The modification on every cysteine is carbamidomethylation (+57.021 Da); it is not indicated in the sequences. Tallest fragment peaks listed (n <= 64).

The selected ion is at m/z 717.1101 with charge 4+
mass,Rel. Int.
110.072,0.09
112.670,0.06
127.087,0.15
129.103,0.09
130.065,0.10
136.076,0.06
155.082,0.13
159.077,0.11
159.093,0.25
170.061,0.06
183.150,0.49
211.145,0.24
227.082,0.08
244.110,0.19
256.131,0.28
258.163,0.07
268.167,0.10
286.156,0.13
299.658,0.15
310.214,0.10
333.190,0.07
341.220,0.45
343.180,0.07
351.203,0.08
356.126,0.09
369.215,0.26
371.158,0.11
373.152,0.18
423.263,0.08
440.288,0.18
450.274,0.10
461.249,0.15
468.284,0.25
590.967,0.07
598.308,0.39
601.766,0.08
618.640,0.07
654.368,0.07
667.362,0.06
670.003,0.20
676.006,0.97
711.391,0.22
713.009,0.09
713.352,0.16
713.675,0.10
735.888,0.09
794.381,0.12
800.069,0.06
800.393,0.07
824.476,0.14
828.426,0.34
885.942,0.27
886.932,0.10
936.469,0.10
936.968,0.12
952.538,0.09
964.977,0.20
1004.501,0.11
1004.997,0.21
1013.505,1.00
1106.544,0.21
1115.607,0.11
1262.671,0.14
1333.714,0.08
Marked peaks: 333.190 -> y3+ | 461.249 -> y4+ | 598.308 -> y5+ | 299.658 -> y5++ | 824.476 -> y7+ | 952.538 -> y8+ | 1115.607 -> y9+ | 1262.671 -> y10+ | 1333.714 -> y11+ | 667.362 -> y11++ | 735.888 -> y12++ | 828.426 -> y14++ | 885.942 -> y15++ | 590.967 -> y15+++ | 936.469 -> y16++ | 964.977 -> y17++ | 1013.505 -> y18++ | 676.006 -> y18+++ | 1106.544 -> y20++ | 159.077 -> b2+ | 256.131 -> b3+ | 369.215 -> b4+ | 468.284 -> b5+ | 654.368 -> b6+ | 711.391 -> b7+ | 1004.501 -> y18-H2O++ | 1004.997 -> y18-NH3++ | 351.203 -> b4-H2O+ | 450.274 -> b5-H2O+ | 341.220 -> a4+ | 440.288 -> a5+ | 127.087 -> int. GP-CO | 155.082 -> int. GP | 183.150 -> int. PI-CO | 211.145 -> int. PI | 244.110 -> int. WG | 258.163 -> int. VW-CO | 268.167 -> int. GPI | 286.156 -> int. VW | 310.214 -> int. PIV | 343.180 -> int. VWG | 371.158 -> int. PGTN[+0.9840] | 373.152 -> int. WGE | 110.072 -> imm H | 136.076 -> imm Y | 159.093 -> imm W | 936.968 -> y16++ isotope
ID: TGPIVWGEPGTN[+0.9840]GQHAFYQLIHQGTR - 0.99
Modifications: deamidation on N12; Calculated monoisotopic mass: 2864.3994 Da; Intensity explained: 85%; Bond coverage: 20 of 25; Stretches of unproven order: T1-G2, G13-Q14, G24-R26

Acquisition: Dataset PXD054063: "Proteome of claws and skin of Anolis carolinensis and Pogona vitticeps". The study's record names Anolis carolinensis and Pogona vitticeps. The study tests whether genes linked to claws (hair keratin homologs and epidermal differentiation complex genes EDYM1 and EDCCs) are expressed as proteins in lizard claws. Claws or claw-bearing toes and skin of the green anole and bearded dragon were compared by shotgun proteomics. Sample conditions: material: back skin. Digestion was done with trypsin. Run on Orbitrap Exploris 480, fragmented with HCD.